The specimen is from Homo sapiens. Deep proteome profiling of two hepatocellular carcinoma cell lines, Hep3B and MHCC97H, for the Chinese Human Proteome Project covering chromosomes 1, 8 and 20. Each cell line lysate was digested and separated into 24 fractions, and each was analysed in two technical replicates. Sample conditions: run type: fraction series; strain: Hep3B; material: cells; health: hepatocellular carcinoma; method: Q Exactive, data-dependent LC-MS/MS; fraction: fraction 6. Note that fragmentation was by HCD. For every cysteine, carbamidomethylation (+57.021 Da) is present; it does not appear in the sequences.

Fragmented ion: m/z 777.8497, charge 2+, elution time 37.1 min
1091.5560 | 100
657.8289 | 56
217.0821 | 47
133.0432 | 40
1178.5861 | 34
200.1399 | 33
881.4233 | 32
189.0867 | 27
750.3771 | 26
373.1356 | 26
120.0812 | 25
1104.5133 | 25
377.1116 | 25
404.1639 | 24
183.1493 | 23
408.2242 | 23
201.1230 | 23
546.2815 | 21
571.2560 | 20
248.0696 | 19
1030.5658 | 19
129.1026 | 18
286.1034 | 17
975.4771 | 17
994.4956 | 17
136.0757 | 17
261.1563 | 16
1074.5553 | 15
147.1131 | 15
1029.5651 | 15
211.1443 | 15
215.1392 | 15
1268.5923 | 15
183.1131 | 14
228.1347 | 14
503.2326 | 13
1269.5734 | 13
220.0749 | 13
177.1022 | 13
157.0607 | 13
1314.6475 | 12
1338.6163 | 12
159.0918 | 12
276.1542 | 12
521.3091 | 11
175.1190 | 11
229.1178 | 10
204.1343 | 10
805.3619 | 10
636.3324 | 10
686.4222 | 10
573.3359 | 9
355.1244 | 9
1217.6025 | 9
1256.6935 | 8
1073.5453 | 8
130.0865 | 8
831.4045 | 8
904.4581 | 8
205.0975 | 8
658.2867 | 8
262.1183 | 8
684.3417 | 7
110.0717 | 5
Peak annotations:
1091.5560 → y9
217.0821 → b2
133.0432 → Imm-C(cam)
1178.5861 → y10
881.4233 → y7
189.0867 → a2
750.3771 → y6
120.0812 → Imm-F
377.1116 → b3
408.2242 → y3
546.2815 → y9²⁺
571.2560 → internal PLMND
129.1026 → y1-H2O
994.4956 → y8
261.1563 → y2
147.1131 → y1
1338.6163 → y11
521.3091 → y4
636.3324 → y5
1073.5453 → y9-H2O
130.0865 → y1-NH3
684.3417 → internal PLMNDI
Possible sequences:
- SECSPLMNDIFNK (99%)
PTMs: only the fixed ones
Chemical formula: C65H103N17O23S2
Calculated monoisotopic mass: 1553.6854 Da
Explained intensity: 46%
Organism: Homo sapiens
Order taken from the database: S1-E2